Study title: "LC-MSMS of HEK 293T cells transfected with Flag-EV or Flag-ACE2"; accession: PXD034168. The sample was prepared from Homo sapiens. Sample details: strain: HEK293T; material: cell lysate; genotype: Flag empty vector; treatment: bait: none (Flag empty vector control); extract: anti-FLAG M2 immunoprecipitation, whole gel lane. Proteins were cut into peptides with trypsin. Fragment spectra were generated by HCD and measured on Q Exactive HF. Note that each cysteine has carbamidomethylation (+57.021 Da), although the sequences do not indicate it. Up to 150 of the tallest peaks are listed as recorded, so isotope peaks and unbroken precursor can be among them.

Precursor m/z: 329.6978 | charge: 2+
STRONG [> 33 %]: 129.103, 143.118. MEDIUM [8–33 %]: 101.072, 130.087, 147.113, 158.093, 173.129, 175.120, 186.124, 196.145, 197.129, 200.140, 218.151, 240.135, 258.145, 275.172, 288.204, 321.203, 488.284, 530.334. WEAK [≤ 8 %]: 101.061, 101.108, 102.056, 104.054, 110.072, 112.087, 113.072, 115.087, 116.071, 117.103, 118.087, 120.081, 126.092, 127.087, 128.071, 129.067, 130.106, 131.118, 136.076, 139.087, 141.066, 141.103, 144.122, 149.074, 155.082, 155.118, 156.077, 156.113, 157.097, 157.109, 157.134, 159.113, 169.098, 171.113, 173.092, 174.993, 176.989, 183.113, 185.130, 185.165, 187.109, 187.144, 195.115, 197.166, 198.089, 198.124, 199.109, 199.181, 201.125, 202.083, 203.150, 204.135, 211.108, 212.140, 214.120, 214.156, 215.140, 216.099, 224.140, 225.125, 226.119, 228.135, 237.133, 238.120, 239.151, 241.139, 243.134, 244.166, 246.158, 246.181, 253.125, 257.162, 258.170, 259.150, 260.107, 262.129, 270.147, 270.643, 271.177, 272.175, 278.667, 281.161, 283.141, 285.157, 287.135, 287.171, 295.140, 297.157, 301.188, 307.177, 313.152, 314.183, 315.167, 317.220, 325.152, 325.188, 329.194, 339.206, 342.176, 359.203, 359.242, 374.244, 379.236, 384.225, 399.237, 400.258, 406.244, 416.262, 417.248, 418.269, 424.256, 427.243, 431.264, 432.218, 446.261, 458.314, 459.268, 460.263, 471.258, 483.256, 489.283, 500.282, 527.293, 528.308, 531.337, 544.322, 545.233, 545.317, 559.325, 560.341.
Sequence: QVGVAGK (high, 98%)
Chemical formula: C28H51N9O9; Calculated monoisotopic mass: 657.3810 Da; Error: +0.1 ppm; Bond coverage: 6 of 6; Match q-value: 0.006; Protein match: Iron-responsive element-binding protein 2 (IREB2, P48200); Location: 345-351; Organism: Homo sapiens; Observed mass: 657.381 Da
Peak labels: 101.072: a1, 101.108: imm. K, 129.103: y1-H2O, 130.087: y1-NH3, 130.106: y1-H2O isotope, 147.113: y1, 186.124: y2-H2O, 187.109: y2-NH3, 200.140: a2, 204.135: y2, 211.108: b2-NH3, 228.135: b2, 257.162: a3, 258.145: y3-NH3, 259.150: y3-NH3 isotope, 275.172: y3, 285.157: b3, 374.244: y4, 384.225: b4, 431.264: y5, 530.334: y6, 531.337: y6 isotope